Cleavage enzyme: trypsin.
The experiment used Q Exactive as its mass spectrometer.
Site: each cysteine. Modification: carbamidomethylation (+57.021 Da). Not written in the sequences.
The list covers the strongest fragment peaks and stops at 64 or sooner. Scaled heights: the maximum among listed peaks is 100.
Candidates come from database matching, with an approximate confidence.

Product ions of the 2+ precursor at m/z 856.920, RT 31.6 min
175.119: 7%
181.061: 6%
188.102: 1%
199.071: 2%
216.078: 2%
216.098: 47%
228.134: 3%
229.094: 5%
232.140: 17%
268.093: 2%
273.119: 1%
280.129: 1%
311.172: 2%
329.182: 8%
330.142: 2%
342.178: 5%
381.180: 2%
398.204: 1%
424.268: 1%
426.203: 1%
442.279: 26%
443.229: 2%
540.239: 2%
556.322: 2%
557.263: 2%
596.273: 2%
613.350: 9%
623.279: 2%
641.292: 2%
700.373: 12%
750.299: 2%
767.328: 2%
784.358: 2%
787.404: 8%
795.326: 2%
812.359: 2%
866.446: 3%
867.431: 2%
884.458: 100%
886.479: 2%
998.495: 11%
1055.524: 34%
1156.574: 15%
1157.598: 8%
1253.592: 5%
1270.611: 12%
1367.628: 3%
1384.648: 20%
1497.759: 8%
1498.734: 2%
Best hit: SQLNNTGNPSSGNPLGR [99%]
Modifications: none; Elemental formula: C68H113N25O27; Monoisotopic mass: 1711.8238 Da; Bonds covered: 14 of 16; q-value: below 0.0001
Peak labels:
y(1): 175.119
y(2): 232.140
y(4): 442.279
y(5): 556.322
y(6): 613.350
y(7): 700.373
y(8): 787.404
y(9): 884.458
y(10): 998.495
y(11): 1055.524
y(12): 1156.574
y(13): 1270.611
y(14): 1384.648
y(15): 1497.759
b(2): 216.098
b(3): 329.182
b(4): 443.229
b(5): 557.263
y(4)-H2O: 424.268
y(9)-H2O: 866.446
y(9)-NH3: 867.431
y(13)-NH3: 1253.592
y(14)-NH3: 1367.628
b(2)-NH3: 199.071
b(3)-H2O: 311.172
b(4)-NH3: 426.203
b(5)-NH3: 540.239
b(6)-NH3: 641.292
b(8)-NH3: 812.359
a(2): 188.102
int. LN: 228.134
int. NN: 229.094
int. NTG: 273.119
int. NNT: 330.142
int. LNN: 342.178